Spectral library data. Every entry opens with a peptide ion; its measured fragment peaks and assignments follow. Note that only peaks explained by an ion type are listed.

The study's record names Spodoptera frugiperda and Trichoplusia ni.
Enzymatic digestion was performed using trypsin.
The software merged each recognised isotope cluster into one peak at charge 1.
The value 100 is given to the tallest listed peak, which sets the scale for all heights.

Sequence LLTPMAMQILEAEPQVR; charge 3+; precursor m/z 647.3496
• 499.2990:100 [y4]
• 828.4174:89 [y7]
• 941.5065:72 [y8]
• 699.3754:67 [y6]
• 199.1804:28 [a2]
• 227.1759:26 [b2]
• 1054.5950:22 [y9]
• 886.4524:21 [b8]
• 628.3454:19 [y5]
• 559.2387:16 [internal-PMAMQ]
• 672.3227:12 [internal-PMAMQI]
• 810.4078:12 [y7-H2O]
• 482.2738:8 [y4-NH3]
• 300.1369:7 [internal-PMA]
• 328.2225:7 [b3]
• 250.1526:7 [y4^2]
• 215.1391:5 [internal-LT]
• 175.1196:5 [y1]
• 868.4386:5 [b8-H2O]
• 229.0989:5 [internal-PM]
• 1182.6543:5 [y10]
• 981.5286:5 [b9-H2O]
• 999.5389:4 [b9]
• 243.1340:4 [internal-LE]
• 609.3490:4 [b6-H2O]
Chance of being right: 0.99

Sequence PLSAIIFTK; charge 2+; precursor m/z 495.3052
• 779.4668:100 [y7]
• 183.1495:71 [a2]
• 892.5496:44 [y8]
• 395.2293:25 [y3]
• 211.1442:19 [b2]
• 272.1613:16 [internal-LSA]
• 248.1603:14 [y2]
• 385.2448:14 [internal-LSAI]
• 508.3118:13 [y4]
• 120.0813:10 [imm F]
• 692.4386:9 [y6]
• 147.1134:8 [y1]
• 298.1773:8 [b3]
• 621.3979:7 [y5]
• 369.2139:6 [b4]
• 482.2996:6 [b5]
• 129.1026:6 [y1-H2O]
• 351.2043:5 [b4-H2O]
• 595.3820:4 [b6]
• 185.1286:4 [internal-AI]
• 130.0864:4 [y1-NH3]
• 761.4551:3 [y7-H2O]
• 157.1342:2 [internal-AI-CO]
• 201.1235:2 [internal-LS]
• 261.1593:2 [internal-IF]
• 280.1666:2 [b3-H2O]
• 874.5471:2 [y8-H2O]
• 490.3073:1 [y4-H2O]
• 249.1242:1 [internal-FT]
• 230.1526:1 [y2-H2O]
• 173.1293:1 [internal-LS-CO]
• 227.1774:1 [internal-II]
Chance of being right: 0.99